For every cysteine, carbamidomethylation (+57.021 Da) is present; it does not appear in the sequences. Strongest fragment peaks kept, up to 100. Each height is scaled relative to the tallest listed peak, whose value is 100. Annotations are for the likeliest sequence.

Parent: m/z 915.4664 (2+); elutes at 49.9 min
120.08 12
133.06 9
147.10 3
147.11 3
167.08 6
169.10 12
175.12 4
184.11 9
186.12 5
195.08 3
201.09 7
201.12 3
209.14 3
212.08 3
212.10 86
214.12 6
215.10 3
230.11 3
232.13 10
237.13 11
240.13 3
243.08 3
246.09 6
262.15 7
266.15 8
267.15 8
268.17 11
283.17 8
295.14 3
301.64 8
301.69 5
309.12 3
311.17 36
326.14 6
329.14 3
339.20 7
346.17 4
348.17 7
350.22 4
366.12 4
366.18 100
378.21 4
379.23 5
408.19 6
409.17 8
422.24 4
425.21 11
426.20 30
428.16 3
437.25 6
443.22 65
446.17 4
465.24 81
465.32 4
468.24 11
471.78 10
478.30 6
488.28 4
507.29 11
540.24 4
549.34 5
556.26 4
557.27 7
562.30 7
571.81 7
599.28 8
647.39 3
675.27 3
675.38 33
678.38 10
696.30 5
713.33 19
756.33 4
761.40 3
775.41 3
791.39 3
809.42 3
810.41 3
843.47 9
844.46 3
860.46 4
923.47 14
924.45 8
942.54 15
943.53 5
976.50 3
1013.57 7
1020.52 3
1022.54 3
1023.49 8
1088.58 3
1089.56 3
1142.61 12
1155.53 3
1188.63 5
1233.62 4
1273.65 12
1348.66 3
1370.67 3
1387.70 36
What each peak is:
133.06 y1 +N
232.13 y2 +V
346.17 y3 +N
443.22 y4 +P
557.27 y5 +N
1155.53 y11
366.18 b3 +DLH
465.24 b4 +V
562.30 b5 +P
675.38 b6 +I
843.47 b8 +PA
422.24 b8(2+)
942.54 b9 +V
471.78 b9(2+)
1013.57 b10 +A
507.29 b10(2+)
1142.61 b11 +E
571.81 b11(2+)
1273.65 b12 +M
1387.70 b13 +N
214.12 y2-18
215.10 y2-17
329.14 y3-17
425.21 y4-18
426.20 y4-17
540.24 y5-17
1348.66 y13-17
348.17 b3-18
1370.67 b13-17
791.39 b15-17(2+)
201.12 a2
437.25 a4
169.10 PA internal
184.11 NP-28 internal
201.09 AE internal
209.14 HV-28 internal
212.10 NP internal
237.13 HV internal
246.09 MN internal
268.17 PAV internal
311.17 PNV internal
326.14 NPN internal
339.20 PAVA internal
350.22 LHV internal
379.23 PIPA internal
446.17 AEMN internal
468.24 PAVAE internal
478.30 PIPAV internal
549.34 PIPAVA internal
599.28 PAVAEM internal
Rank 1: DLHVPIPAVAEMNPNVN (very high, 99%)
Modifications: none
Theoretical neutral mass: 1828.9142 Da
Mass error: +2.2 ppm
Backbone bonds with an ion: 13 of 16
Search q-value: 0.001
Taxon: Mus musculus
Stretches of unproven order: D1-H3, P7-A8

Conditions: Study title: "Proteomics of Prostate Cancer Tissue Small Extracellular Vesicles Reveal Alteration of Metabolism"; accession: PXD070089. Species of origin: Mus musculus. Proteins were subjected to digestion with trypsin. Mass spectrometer: Q Exactive HF. Fragmentation method: HCD.